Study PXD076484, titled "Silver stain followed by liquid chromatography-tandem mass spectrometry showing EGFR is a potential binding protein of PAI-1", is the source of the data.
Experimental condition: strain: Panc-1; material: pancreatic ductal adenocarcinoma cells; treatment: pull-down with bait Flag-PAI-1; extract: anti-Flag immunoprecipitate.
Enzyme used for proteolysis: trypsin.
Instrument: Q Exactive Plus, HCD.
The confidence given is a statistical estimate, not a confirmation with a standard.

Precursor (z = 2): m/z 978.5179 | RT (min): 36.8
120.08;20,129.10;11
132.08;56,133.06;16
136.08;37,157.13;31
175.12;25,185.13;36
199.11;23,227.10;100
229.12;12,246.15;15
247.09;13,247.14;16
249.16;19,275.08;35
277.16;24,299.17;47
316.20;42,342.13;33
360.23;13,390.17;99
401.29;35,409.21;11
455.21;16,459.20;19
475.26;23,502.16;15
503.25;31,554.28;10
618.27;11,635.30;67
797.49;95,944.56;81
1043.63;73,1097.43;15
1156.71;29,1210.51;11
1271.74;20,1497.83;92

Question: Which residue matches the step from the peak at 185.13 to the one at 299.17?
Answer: Subtraction gives 114.04, which matches the residue mass of asparagine (N) (114.04).

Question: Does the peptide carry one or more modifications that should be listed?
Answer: Yes, it bears carbamidomethylation on C4.

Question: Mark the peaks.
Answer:
m/z 120.08: F immonium
m/z 157.13: a2
m/z 175.12: y1
m/z 185.13: b2
m/z 199.11: int PE-28
m/z 227.10: int PE
m/z 229.12: int DI
m/z 247.09: int NC[+57.0215]-28
m/z 247.14: int VF
m/z 275.08: int NC[+57.0215]
m/z 299.17: b3
m/z 342.13: int PED
m/z 360.23: int IVF
m/z 401.29: y3
m/z 455.21: int PEDI
m/z 459.20: b4
m/z 475.26: int DIVF
m/z 502.16: int C[+57.0215]PED
m/z 554.28: int PEDIV
m/z 797.49: y7
m/z 944.56: y8
m/z 1043.63: y9
m/z 1156.71: y10
m/z 1271.74: y11
m/z 1497.83: y13

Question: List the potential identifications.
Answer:
1. AINC[+57.0215]PEDIVFPALDILR (prob. 0.99)

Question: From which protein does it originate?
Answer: Phospholipase A-2-activating protein (PLAA, Q9Y263), residues 602 to 618.

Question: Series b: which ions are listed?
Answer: b2, b3 and b4.

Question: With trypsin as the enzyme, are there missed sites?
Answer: None.

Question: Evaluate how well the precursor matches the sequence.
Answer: By calculation the m/z is 978.5166, which means an error of +1.3 ppm.